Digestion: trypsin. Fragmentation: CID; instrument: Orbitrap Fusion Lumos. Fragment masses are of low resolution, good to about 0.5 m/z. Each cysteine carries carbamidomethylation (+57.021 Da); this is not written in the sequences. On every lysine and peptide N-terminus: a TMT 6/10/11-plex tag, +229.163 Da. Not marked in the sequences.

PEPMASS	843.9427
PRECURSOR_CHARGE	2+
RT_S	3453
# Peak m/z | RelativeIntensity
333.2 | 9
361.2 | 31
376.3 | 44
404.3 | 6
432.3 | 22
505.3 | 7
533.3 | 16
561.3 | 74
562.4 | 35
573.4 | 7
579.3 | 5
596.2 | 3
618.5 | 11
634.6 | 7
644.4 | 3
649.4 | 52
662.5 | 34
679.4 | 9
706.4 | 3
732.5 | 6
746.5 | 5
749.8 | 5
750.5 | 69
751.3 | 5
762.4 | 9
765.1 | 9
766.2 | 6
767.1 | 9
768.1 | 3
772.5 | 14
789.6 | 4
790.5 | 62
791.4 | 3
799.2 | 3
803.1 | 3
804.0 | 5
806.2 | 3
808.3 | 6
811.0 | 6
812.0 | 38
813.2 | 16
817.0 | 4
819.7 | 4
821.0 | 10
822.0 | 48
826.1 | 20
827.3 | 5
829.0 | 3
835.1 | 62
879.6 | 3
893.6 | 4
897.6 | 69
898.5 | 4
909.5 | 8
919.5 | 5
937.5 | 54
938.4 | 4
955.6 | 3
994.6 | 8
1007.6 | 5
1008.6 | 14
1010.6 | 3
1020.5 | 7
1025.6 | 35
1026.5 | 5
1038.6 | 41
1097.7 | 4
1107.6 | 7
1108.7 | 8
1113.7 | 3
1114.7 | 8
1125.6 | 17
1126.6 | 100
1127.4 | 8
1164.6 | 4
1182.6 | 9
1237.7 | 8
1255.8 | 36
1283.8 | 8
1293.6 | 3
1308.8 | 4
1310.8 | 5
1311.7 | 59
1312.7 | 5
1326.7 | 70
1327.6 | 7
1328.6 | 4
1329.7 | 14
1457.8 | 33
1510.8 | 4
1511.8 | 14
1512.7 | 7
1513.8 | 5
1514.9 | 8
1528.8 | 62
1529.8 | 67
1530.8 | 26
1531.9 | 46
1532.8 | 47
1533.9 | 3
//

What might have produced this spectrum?
MAETQFTSGEK, probability 0.99

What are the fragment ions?
- 1126.6: y8+
- 561.3: b3+
- 1326.7: y10+
- 750.5: y5+
- 897.6: y6+
- 835.1: parent-H2O++
- 790.5: b5+
- 1311.7: b10+
- 937.5: b6+
- 649.4: y4+
- 376.3: y1+
- 1038.6: b7+
- 1255.8: y9+
- 1025.6: y7+
- 562.4: y3+
- 662.5: b4+
- 361.2: b1+
- 432.3: b2+
- 1125.6: b8+
- 533.3: a3+
- 1008.6: y7-NH3+
- 772.5: b5-H2O+
- 762.4: a5+
- 333.2: a1+
- 1182.6: b9+
- 909.5: a6+
- 1108.7: y8-H2O+ or b8-NH3+
- 1127.4: y8+ iso1
- 1237.7: y9-H2O+
- 1020.5: b7-H2O+
- 1327.6: y10+ iso1
- 1107.6: b8-H2O+
- 505.3: y2+
- 404.3: a2+
- 732.5: y5-H2O+
- 919.5: b6-H2O+
- 1007.6: y7-H2O+
- 751.3: y5+ iso1
- 1312.7: b10+ iso1
- 1026.5: y7+ iso1
- 898.5: y6+ iso1
- 1308.8: y10-H2O+
- 1164.6: b9-H2O+
- 938.4: b6+ iso1
- 879.6: y6-H2O+
- 791.4: b5+ iso1
- 1010.6: a7+
- 644.4: b4-H2O+
- 1293.6: b10-H2O+

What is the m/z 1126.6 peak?
m/z 1126.6, ion y8+, the last 8 residues (TQFTSGEK), charge 1+.

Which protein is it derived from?
Caprin-1 (CAPRIN1, Q14444), residues 300 to 310.

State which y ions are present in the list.
y1, y2, y3, y4, y5, y6, y7, y8, y9 and y10.